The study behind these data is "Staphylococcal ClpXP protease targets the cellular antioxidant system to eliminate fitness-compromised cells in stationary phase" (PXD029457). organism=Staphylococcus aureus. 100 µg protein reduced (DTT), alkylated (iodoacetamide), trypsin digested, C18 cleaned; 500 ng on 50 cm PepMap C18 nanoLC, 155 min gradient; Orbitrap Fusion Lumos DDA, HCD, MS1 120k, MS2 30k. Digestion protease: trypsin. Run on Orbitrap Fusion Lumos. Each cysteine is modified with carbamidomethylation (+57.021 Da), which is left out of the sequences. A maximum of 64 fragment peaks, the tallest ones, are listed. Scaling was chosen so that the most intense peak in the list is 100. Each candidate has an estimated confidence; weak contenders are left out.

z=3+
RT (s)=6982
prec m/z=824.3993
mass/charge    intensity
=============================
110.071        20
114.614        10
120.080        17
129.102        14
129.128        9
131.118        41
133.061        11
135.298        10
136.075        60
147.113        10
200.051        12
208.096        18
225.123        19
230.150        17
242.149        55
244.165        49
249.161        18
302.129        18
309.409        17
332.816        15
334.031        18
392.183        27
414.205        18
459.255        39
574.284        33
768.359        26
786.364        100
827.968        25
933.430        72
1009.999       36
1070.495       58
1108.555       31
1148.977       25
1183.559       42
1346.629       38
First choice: LQTDYIDLYYIHFPDDNTPK (prob. 99%)
PTMs: none; Monoisotopic mass: 2470.1693 Da; Mass error: +2.8 ppm; Explained intensity: 66%; Bond coverage: 10 of 19; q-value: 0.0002; Observed mass: 2470.176 Da
Peaks accounted for:
147.113: y1+
244.165: y2+
459.255: y4+
574.284: y5+
786.364: y7+
933.430: y8+
1070.495: y9+
1183.559: y10+
1346.629: y11+
242.149: b2+
129.102: y1-H2O+
768.359: y7-H2O+
225.123: b2-NH3+
392.183: internal-DYI
110.071: immonium H
120.080: immonium F
136.075: immonium Y